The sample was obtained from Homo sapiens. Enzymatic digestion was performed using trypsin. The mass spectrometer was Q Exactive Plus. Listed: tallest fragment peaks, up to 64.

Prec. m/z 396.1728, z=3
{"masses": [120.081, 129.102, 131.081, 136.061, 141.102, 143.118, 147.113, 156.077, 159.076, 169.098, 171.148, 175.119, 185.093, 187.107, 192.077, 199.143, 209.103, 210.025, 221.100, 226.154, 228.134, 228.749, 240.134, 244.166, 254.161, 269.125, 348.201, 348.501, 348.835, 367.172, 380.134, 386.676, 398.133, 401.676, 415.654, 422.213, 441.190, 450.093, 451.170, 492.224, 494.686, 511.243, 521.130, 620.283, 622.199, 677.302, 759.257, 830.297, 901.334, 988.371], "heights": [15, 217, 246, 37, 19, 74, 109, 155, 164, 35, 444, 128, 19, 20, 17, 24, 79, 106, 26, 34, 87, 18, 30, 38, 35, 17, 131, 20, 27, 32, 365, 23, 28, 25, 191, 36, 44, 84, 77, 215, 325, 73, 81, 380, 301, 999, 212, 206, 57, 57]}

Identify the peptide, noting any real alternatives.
{"NLSLHT[Phospho]S[Phospho]VR": "strong"}

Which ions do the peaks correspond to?
* 175.119 = y1
* 441.190 = y3
* 221.100 = y3^2
* 622.199 = y4
* 759.257 = y5
* 380.134 = y5^2
* 228.134 = b2

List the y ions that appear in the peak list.
y1, y3, y4 and y5.

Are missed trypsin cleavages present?
Missed cleavages: none.